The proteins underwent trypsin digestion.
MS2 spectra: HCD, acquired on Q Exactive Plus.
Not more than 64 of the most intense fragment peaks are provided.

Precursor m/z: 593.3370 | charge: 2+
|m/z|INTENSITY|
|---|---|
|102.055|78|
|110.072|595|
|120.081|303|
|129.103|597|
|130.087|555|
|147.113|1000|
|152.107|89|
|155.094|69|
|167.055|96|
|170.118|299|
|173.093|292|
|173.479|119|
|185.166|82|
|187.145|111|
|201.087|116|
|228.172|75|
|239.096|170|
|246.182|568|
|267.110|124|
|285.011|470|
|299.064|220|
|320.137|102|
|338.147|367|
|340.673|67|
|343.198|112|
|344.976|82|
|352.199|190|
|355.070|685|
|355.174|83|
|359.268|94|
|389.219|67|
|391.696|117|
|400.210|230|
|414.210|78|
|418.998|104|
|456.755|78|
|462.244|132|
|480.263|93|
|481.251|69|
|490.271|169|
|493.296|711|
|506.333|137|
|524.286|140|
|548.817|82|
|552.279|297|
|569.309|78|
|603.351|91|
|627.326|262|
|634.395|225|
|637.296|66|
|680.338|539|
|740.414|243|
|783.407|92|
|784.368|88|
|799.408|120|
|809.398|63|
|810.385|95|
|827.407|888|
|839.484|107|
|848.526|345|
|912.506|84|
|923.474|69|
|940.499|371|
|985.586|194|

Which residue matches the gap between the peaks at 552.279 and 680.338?
Here the gap is 128.059, a match for glutamine (Q) with its residue mass of 128.059.

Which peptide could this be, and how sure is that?
AEHK(+86.04)QFLVK (strong, 90%)

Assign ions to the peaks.
imm E 102.055; imm H 110.072; imm F 120.081; y1-H2O 129.103; y1-NH3 130.087; y1 147.113; a2 173.093; b2 201.087; y2-H2O 228.172; y2 246.182; internal EH 267.110; b3-H2O 320.137; b3 338.147; b5^2 340.673; internal K(+86.04)Q 343.198; internal HK(+86.04) 352.199; y3 359.268; internal QFL 389.219; b6^2 414.210; y7^2 493.296; y4 506.333; a4 524.286; y8-H2O^2 548.817; b4 552.279; internal K(+86.04)QFL 603.351; internal HK(+86.04)QF 627.326; y5 634.395; b5 680.338; a6 799.408; b6-H2O 809.398; b6-NH3 810.385; b6 827.407; y6 848.526; b7 940.499; y7 985.586

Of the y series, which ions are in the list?
y1, y2, y3, y4, y5, y6 and y7.

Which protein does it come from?
Serine/threonine-protein phosphatase 2A 56 kDa regulatory subunit epsilon isoform (Ppp2r5e, Q61151), residues 258 to 266.

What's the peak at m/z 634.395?
The signal at m/z 634.395 is annotated y5: the last 5 residues (QFLVK), charge 1+.

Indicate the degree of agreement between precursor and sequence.
Theoretical m/z 593.3350; mass error +3.4 ppm.